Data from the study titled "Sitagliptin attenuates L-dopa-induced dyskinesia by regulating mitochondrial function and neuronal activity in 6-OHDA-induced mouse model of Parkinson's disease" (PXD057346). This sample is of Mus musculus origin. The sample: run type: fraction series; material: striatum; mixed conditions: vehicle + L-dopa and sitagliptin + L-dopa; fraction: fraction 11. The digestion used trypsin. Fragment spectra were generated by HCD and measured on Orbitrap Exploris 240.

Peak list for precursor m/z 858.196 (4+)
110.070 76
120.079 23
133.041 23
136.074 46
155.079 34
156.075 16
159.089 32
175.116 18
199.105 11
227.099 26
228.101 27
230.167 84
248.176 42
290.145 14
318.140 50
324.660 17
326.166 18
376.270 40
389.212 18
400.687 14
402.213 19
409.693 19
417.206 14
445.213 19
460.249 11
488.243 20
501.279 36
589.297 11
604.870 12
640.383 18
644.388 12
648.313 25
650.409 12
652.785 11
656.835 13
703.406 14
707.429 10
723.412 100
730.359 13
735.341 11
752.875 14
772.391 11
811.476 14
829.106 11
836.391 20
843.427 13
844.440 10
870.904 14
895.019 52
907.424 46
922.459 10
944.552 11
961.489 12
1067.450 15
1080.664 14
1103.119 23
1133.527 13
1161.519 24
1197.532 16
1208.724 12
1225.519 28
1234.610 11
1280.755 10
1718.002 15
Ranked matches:
1. [+229.1629]-GDVM[+15.9949]STAC[+57.0215]GTPGYVAPEVLAQK[+229.1629]PYSK[+229.1629], secure, 99%
Modified residues: a TMT 6/10/11-plex tag on the N-terminus, oxidation on M4, carbamidomethylation on C8, a TMT 6/10/11-plex tag on K22 and a TMT 6/10/11-plex tag on K26; Chemical formula: C143[13C]12H248N33[15N]3O46S2; Calculated monoisotopic mass: 3428.7928 Da; Intensity explained: 57%; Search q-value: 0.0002; Organism: Mus musculus; Order not fixed by the main ion series: G1-D2, G9-T10, G12-Y13, P16-L19, P23-S25
Peak annotations:
y4: 723.412
intact tag: 230.167
y12(2+): 895.019
int. PGY: 318.140
immonium Y: 136.074
b7: 907.424
y1: 376.270
b3: 501.279
b10: 1225.519
b4: 648.313
b10-64: 1161.519
immonium C(cam): 133.041
y16(2+): 1103.119
b6: 836.391
int. PGYVA: 488.243
b2: 402.213
int. PEV: 326.166
y7(2+): 640.383
a10: 1197.532
y11: 1718.002
b8: 1067.450
int. PGYV: 417.206
y15(3+): 703.406
y5: 1080.664
b7-64: 843.427
y6: 1208.724
y6(2+): 604.870
b5: 735.341
b6-64: 772.391
y13(2+): 944.552